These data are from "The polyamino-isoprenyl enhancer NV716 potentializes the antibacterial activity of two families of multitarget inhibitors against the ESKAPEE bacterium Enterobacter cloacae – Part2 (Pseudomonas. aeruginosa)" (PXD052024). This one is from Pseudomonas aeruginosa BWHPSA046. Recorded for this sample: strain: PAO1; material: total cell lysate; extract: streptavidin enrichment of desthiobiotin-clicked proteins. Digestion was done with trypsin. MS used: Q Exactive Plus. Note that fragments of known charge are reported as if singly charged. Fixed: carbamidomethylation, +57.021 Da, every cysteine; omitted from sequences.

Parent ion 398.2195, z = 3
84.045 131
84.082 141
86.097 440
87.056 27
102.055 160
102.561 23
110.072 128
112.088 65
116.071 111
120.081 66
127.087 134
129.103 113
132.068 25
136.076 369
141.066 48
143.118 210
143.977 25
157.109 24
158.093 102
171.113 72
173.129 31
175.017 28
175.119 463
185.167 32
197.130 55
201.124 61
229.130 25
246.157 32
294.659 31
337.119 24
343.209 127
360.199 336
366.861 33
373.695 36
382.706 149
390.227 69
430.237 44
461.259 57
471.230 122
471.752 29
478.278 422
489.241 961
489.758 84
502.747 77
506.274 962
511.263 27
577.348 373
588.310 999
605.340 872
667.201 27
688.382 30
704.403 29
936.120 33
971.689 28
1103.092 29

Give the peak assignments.
y1 +R at 175.12 | y2 +A at 246.16 | y3 +N at 360.20 | y4 +E at 489.24 | y5 +V at 588.31 | y5++ at 294.66 | b3 +RVS at 343.21 | b4 +Y at 506.27 | b5 +V at 605.34 | b6 +V at 704.40 | y1-H2O at 157.11 | y1-NH3 at 158.09 | y2-NH3 at 229.13 | y4-H2O at 471.23 | a4 at 478.28 | a5 at 577.35 | immonium E-H2O at 84.05 | immonium N at 87.06 | immonium E at 102.06 | immonium R-NH3 at 112.09 | immonium Y at 136.08

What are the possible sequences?
1) RVSYVVENAR, probability 99%

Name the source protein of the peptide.
DNA-directed RNA polymerase subunit alpha (rpoA, O52760), residues 181 to 190.

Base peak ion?
The signal at m/z 588.310 corresponds to y5, namely the last 5 residues (VENAR), charge 1+.

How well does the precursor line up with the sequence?
Expected m/z 398.2193; deviation +0.5 ppm.

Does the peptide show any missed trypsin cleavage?
Yes, 1: after R1.